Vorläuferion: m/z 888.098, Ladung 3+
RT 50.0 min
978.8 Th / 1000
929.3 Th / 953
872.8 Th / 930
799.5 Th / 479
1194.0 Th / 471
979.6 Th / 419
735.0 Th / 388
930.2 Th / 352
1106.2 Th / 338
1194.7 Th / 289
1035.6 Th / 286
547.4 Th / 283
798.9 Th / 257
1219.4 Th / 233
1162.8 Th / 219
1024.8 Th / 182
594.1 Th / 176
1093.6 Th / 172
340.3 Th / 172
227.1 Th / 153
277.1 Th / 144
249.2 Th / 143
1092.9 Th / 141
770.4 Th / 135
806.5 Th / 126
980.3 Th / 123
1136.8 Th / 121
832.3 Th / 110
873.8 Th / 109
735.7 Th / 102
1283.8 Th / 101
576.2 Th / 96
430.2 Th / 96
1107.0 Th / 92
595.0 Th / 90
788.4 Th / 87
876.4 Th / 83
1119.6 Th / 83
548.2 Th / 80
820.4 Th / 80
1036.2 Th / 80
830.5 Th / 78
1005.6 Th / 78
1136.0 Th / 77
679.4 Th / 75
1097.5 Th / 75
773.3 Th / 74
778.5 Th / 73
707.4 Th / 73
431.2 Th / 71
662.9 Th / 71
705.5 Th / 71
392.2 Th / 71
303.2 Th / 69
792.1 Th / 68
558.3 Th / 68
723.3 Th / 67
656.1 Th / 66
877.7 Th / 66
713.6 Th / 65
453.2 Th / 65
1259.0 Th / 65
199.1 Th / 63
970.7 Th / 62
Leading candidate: FEDSDIVIFGAPYDGTTTFRPGTR 99%
PTMs: none
Share of listed intensity explained: 52%
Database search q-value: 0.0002
Order not shown by the fragments: F1-E2, P12-D14, G15-R20, P21-R24
Assignments: {"249.2": "a2", "277.1": "b2", "392.2": "b3", "430.2": "y4", "547.4": "y10^2+", "576.2": "b5-H2O or y16-H2O^3+", "594.1": "b5", "595.0": "b5 M+1", "679.4": "a6", "707.4": "b6", "735.0": "y13^2+", "770.4": "y14^2+", "788.4": "b7-H2O", "798.9": "y15^2+", "806.5": "b7", "872.8": "y16^2+", "929.3": "y17^2+", "978.8": "y18^2+", "1092.9": "y20^2+", "1093.6": "y10", "1136.0": "y21^2+", "1194.0": "b22^2+ or y22^2+"}

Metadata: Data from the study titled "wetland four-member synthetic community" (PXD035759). Sample conditions: organism: Ruminiclostridium cellulolyticum + Desulfovibrio vulgaris + Methanospirillum hungatei + Methanosaeta concilii; strain: H10 + Hildenborough + JF-1 + GP6; material: cells (quad-culture cell pellet); medium: modified VM medium with 10 g/L cellulose. Proteins were subjected to digestion with trypsin. Which instrument and fragmentation? LTQ Orbitrap Elite and HCD. The fragment scans are low resolution (about ±0.5 m/z).